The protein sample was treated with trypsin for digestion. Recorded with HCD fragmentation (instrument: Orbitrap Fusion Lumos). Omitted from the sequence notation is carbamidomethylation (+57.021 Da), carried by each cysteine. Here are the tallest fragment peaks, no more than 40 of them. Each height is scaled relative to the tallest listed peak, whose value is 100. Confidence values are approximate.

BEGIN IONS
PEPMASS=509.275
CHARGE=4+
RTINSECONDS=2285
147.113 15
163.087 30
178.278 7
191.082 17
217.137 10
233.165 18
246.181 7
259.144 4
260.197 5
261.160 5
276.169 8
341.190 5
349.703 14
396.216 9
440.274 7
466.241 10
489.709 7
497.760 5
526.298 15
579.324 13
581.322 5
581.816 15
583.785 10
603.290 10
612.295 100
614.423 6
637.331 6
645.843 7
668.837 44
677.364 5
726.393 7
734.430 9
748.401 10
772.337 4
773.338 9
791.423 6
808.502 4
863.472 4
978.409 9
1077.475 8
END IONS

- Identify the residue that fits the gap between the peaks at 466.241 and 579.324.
  The interval measures 113.083 and matches leucine or isoleucine (L/I), residue mass 113.084.

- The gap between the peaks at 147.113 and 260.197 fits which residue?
  The residue mass of leucine or isoleucine (L/I) is 113.084, which matches the gap of 113.084.

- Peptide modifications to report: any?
  No modifications to list.

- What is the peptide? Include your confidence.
  1. LTHNLFEQGDAGHLQLLK (confidence 0.99)

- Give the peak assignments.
  147.113 (y1) | 260.197 (y2) | 614.423 (y5) | 808.502 (y7) | 440.274 (y8²⁺) | 526.298 (y10²⁺) | 466.241 (b4) | 579.324 (b5) | 726.393 (b6) | 581.322 (y11-H2O²⁺) | 581.816 (y11-NH3²⁺) | 645.843 (y12-H2O²⁺)

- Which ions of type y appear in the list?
  y1, y2, y5, y7, y8 and y10.